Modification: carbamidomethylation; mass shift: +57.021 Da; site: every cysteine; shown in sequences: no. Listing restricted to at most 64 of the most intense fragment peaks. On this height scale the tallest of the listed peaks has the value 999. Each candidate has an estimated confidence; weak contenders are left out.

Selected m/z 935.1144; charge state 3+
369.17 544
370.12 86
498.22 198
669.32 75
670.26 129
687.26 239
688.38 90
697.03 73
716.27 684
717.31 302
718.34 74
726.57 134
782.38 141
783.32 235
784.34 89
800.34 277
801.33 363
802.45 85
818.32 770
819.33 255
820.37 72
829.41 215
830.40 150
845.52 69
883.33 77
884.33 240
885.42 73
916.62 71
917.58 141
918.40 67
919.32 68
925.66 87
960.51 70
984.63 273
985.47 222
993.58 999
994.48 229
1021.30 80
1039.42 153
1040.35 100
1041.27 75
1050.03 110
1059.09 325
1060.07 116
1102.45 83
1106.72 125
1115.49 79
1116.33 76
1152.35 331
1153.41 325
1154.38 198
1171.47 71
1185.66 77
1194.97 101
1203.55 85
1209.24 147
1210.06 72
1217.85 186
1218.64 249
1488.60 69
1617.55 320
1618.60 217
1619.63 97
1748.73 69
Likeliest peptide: NSTLSALMPSETSSQISNATN(deam)GIEPPR
Posterior probability: 35%
Other possibilities: nothing close
Peaks accounted for: 993.58 = y19++, 818.32 = b8, 369.17 = y3, 801.33 = b8-NH3, 1059.09 = y20++, 800.34 = b8-H2O, 984.63 = y19-H2O++, 819.33 = b8 isotope, 884.33 = y8, 687.26 = b7, 783.32 = y7, 498.22 = y4, 1217.85 = b24++, 1209.24 = b24-H2O++, 670.26 = b7-NH3, 1050.03 = y20-H2O++, 1194.97 = y23++, 688.38 = b7 isotope, 784.34 = y7 isotope, 370.12 = y3 isotope, 802.45 = b8-NH3 isotope, 1115.49 = y21++, 1185.66 = y23-H2O++, 669.32 = b7-H2O, 885.42 = y8 isotope, 960.51 = b19++

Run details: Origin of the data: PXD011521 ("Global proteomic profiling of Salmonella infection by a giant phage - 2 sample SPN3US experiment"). The protease here was trypsin. Spectra from LTQ Orbitrap Velos. MS2 resolution: low (0.5 m/z tolerance).